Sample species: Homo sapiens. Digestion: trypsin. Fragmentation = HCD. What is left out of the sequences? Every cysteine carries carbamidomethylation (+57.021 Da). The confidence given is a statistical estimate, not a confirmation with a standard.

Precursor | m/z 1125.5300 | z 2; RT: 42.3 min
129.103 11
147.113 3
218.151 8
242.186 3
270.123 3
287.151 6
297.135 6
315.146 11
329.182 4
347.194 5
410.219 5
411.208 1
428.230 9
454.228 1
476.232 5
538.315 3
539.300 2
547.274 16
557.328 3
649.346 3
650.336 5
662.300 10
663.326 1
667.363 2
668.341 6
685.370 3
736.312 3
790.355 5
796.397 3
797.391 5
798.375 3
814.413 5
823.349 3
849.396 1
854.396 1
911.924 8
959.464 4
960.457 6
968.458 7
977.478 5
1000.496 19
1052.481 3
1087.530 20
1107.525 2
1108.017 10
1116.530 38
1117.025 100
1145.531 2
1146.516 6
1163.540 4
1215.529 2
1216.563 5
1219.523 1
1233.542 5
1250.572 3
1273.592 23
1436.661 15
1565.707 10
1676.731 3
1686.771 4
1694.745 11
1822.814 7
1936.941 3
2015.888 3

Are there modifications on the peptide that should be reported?
No, nothing to report.

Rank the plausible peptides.
1) QWLKEEYGESPLQDAEEAK | 99%

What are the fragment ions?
{"precursor-NH3²⁺": 1117.03, "precursor-H2O²⁺": 1116.53, "y12": 1273.59, "y10": 1087.53, "y9": 1000.50, "y5": 547.27, "y13": 1436.66, "y15": 1694.75, "b2": 315.15, "y1-H2O": 129.10, "y14": 1565.71, "y6": 662.30, "b3": 428.23, "y16²⁺": 911.92, "y2": 218.15, "y17²⁺": 968.46, "a2": 287.15, "b2-H2O": 297.14, "b9-NH3": 1146.52, "b5-NH3": 668.34, "b7-NH3": 960.46, "b7": 977.48, "y4": 476.23, "y3": 347.19, "y7": 790.36, "b6": 814.41, "b6-NH3": 797.39, "b3-H2O": 410.22, "b10-NH3": 1233.54, "y11": 1216.56, "y3-H2O": 329.18, "b14-NH3": 1686.77, "b9": 1163.54, "b7-H2O": 959.46, "b6-H2O": 796.40, "internal-LK": 242.19, "b10": 1250.57, "y1": 147.11, "b4-H2O": 538.32, "b5": 685.37, "b18²⁺": 1052.48, "b17-NH3": 2015.89, "y15-H2O": 1676.73, "b9-H2O": 1145.53, "b4-NH3": 539.30, "b5-H2O": 667.36, "b3-NH3": 411.21, "internal-PLQD": 454.23}

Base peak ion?
The annotation at m/z 1117.025 is precursor-NH3²⁺, which stands for the whole peptide after loss of ammonia.

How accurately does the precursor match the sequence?
Since the calculated m/z is 1125.5317, the error works out to -1.5 ppm.